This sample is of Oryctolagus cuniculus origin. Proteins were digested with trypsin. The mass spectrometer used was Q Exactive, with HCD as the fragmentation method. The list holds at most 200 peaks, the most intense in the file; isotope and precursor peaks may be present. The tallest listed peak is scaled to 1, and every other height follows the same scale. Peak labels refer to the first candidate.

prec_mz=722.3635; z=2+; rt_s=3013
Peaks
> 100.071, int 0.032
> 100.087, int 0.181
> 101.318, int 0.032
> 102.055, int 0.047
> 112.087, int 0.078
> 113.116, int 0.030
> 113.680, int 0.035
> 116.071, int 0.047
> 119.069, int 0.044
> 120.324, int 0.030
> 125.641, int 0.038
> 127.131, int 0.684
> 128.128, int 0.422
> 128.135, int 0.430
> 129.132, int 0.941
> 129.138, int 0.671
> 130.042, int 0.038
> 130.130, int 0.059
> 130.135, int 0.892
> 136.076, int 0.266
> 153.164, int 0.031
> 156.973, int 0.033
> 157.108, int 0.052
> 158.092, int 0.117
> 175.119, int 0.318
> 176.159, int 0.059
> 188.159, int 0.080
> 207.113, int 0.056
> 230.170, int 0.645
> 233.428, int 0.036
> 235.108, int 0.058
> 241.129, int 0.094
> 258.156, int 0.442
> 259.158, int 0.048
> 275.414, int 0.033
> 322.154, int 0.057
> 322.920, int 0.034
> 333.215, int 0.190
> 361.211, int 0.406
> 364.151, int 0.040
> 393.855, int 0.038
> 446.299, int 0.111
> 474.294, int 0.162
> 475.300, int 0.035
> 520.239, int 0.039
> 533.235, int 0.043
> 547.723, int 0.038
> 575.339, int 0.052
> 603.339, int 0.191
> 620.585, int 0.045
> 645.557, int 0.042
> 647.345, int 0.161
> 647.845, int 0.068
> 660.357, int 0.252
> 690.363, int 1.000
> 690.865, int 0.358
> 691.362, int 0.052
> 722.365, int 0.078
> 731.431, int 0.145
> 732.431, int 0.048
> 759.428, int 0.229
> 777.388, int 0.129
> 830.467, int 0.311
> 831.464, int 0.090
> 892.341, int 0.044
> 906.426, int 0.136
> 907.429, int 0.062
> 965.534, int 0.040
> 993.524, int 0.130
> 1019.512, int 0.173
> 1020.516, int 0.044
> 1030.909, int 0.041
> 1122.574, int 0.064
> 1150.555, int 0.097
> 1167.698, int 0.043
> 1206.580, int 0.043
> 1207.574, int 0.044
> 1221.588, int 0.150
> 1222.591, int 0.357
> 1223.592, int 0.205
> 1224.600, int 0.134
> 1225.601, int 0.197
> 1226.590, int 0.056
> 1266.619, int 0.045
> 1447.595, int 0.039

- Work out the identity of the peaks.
  175.119  y1
322.154  y2
361.211  b1
474.294  b2
603.339  b3
660.357  b4
759.428  b5
830.467  b6
993.524  b7
1122.574  b8
157.108  y1-H2O
158.092  y1-NH3
258.156  y2-CH4SO
777.388  y7-CH4SO
906.426  y8-CH4SO
1019.512  y9-CH4SO
333.215  a1
446.299  a2
575.339  a3
731.431  a5
965.534  a7
690.363  p-CH4SO++
722.365  p++
364.151  internal AYE
102.055  imm(E)
112.087  imm(R-NH3)
136.076  imm(Y)
230.170  tag ion
127.131  reporter ion
128.128  reporter ion
128.135  reporter ion
129.132  reporter ion
129.138  reporter ion
130.130  reporter ion
130.135  reporter ion
259.158  y2-CH4SO M+1
475.300  b2 M+1
690.865  p-CH4SO++ M+1
691.362  p-CH4SO++ M+2
732.431  a5 M+1
831.464  b6 M+1
907.429  y8-CH4SO M+1
1020.516  y9-CH4SO M+1

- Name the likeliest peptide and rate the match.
  [TMT6plex]-MIEGVAYEM[Oxidation]R (confidence 99%)

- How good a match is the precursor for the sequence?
  The calculated m/z comes out at 722.3623, for an error of +1.7 ppm.